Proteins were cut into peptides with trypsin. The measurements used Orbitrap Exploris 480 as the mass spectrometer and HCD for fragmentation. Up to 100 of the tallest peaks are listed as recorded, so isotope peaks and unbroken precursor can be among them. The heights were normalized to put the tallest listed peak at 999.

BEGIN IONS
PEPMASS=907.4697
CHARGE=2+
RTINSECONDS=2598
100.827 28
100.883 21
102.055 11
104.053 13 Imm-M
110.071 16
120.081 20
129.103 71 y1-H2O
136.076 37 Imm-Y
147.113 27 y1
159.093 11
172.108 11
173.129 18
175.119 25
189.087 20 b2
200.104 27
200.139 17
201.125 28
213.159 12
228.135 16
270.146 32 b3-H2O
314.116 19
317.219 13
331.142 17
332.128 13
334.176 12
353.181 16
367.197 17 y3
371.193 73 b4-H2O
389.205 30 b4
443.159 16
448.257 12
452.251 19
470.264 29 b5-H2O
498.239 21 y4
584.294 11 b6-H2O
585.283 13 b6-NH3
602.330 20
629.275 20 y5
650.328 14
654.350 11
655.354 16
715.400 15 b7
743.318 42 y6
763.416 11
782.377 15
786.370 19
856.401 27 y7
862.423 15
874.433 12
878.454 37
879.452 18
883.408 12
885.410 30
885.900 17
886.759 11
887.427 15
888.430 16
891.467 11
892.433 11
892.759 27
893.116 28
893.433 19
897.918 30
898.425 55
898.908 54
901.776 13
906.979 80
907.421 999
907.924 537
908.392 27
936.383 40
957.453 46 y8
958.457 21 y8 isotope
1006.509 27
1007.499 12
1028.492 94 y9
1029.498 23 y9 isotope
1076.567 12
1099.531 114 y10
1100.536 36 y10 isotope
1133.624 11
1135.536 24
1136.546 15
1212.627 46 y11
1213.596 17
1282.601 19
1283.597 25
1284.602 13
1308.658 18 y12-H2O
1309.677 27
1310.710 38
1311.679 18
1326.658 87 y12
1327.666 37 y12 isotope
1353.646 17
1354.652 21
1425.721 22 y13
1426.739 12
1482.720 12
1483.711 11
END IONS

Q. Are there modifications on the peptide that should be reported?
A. No, nothing to report.

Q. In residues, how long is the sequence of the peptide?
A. Peptide length = 17 residues.

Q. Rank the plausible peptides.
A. STVTVNLAATLNMMGYK
Posterior probability: 0.99
Probable co-eluting peptide: QAMEAFEDQLWM(+15.99)GLK, 2+, precursor 906.92. Ions: 200.10 b2 | 317.22 y3 | 331.14 b3 | 650.33 y5 | 763.42 y6 | 1006.51 y8 | 1353.65 y11